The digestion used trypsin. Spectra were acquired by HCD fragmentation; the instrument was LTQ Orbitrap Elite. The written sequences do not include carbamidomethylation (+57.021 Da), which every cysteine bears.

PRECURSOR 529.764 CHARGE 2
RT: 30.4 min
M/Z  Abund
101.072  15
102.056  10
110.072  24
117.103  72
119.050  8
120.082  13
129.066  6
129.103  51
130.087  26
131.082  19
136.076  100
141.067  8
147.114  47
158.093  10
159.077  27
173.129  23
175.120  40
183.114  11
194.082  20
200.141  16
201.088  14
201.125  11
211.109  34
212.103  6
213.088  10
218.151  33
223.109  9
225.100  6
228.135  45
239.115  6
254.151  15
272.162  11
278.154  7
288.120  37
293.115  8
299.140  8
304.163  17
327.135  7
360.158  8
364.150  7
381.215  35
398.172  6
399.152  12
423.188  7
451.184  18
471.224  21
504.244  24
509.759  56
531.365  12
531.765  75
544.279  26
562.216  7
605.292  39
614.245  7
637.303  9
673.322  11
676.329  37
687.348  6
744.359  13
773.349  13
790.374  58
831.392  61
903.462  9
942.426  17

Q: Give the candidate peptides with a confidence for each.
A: VQSAEYYAK (confident, 99%)

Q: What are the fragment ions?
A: immonium Q (101.072), immonium E (102.056), y1-H2O (129.103), y1-NH3 (130.087), immonium Y (136.076), y1 (147.114), a2 (200.141), y2-NH3 (201.125), b2-NH3 (211.109), y2 (218.151), b2 (228.135), int SAE (288.120), int AEY (364.150), y3 (381.215), int YYA (398.172), int SAEY (451.184), y8-H2O++ (471.224), y4 (544.279), y5 (673.322), y6 (744.359), y7 (831.392), y8-NH3 (942.426)

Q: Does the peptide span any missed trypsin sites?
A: Zero missed sites.

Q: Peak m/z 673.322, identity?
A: m/z 673.322, ion y5, the last 5 residues (EYYAK), charge 1+.